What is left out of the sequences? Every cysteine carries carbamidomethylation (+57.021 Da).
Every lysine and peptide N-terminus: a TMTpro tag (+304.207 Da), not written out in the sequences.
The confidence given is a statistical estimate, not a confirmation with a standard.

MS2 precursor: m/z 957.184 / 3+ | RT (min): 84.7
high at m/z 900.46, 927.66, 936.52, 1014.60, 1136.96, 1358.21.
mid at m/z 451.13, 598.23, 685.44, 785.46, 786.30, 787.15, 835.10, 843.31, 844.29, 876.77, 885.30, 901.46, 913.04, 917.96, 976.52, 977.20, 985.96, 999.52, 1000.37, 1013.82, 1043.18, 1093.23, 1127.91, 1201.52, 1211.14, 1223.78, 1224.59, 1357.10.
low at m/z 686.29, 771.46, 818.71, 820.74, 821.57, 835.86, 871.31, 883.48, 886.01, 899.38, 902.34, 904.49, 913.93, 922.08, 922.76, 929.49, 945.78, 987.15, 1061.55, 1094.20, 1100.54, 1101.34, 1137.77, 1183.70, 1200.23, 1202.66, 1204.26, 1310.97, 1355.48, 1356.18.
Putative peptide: FRPSFPAS(+27.99)SPYVTTVGGTSFK (35%); or FRPSFPASS(+27.99)PYVTTVGGTSFK (30%); or FRPS(+27.99)FPASSPYVTTVGGTSFK (20%)
These differ only in where the modification sits.
Labelled peaks under the best match: 900.46: y6, 1136.96: b19++, 1093.23: b18++, 835.10: b12++, 976.52: b15-H2O++, 901.46: y6 M+1, 985.96: b15++, 1201.52: y9, 685.44: y3, 999.52: y7, 451.13: y1, 598.23: y2, 885.30: b13++, 785.46: b11++, 843.31: y5, 1013.82: b16++, 917.96: y15++, 1100.54: y8, 686.29: y3 M+1, 1101.34: y8 M+1, 883.48: y6-NH3, 1202.66: y9 M+1

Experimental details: The biological source of the sample is Mus musculus. The sample: material: liver; mixed channels: liver from 8 mouse strains (129S1/SvImJ, A/J, C57BL/6J, CAST/EiJ, NOD/ShiLtJ, NZO/HlLtJ, PWK/PhJ, WSB/EiJ). Cleavage enzyme: trypsin. The instrument was Orbitrap Eclipse, and the fragmentation method was CID. Fragments were measured at unit resolution, so match them within 0.5 m/z.